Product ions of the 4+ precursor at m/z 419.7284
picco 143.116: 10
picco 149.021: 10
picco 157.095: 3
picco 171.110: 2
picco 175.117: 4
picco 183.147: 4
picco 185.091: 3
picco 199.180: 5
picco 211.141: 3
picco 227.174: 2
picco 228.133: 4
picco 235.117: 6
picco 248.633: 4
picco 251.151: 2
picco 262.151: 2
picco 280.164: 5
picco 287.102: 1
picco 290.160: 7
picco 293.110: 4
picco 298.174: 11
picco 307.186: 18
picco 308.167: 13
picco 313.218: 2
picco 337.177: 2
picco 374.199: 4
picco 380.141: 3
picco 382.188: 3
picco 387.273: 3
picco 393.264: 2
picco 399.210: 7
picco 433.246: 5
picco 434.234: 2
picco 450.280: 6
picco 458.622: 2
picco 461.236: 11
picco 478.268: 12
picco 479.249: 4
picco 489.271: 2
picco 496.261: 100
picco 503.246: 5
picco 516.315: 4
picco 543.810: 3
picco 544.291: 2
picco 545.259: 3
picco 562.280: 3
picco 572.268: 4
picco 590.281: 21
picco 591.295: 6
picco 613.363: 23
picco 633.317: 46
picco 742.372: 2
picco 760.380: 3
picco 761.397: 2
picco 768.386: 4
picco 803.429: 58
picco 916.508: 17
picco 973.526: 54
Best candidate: SPIYELGLGLHPHSR, probability 99%
Mods: none
Share of listed intensity explained: 72%
Backbone bonds with an ion: 12 of 14
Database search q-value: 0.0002
From protein: Heat shock protein 26 (Hsp26, P02517)
Location: 18-32
Neutral mass: 1674.884 Da
Order taken from the database: S1-P2, G9-L10
Matched peaks: 175.117 -> y1; 262.151 -> y2; 399.210 -> y3; 496.261 -> y4; 248.633 -> y4²⁺; 633.317 -> y5; 803.429 -> y7; 916.508 -> y8; 973.526 -> y9; 543.810 -> y10²⁺; 185.091 -> b2; 298.174 -> b3; 461.236 -> b4; 590.281 -> b5; 760.380 -> b7; 382.188 -> y3-NH3; 478.268 -> y9-H2O²⁺; 280.164 -> b3-H2O; 572.268 -> b5-H2O; 742.372 -> b7-H2O; 157.095 -> a2; 433.246 -> a4; 228.133 -> internal-GLG; 235.117 -> internal-HP; 251.151 -> internal-LH; 293.110 -> internal-YE; 503.246 -> internal-PIYE

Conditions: The analysed material came from Drosophila melanogaster. S2 nuclear extract immunoprecipitated with antibody-coupled protein A Sepharose, SDS elution, TCA precipitation, SDC reduction/alkylation, trypsin digestion, SDB-RPS StageTip cleanup; nanoLC C18 reverse phase, Orbitrap Fusion Lumos, DDA with HCD. The sample: strain: S2 cells; material: nuclear extract; extract: immunoprecipitation eluate. Enzyme used for proteolysis: trypsin. Recorded on Orbitrap Fusion Lumos.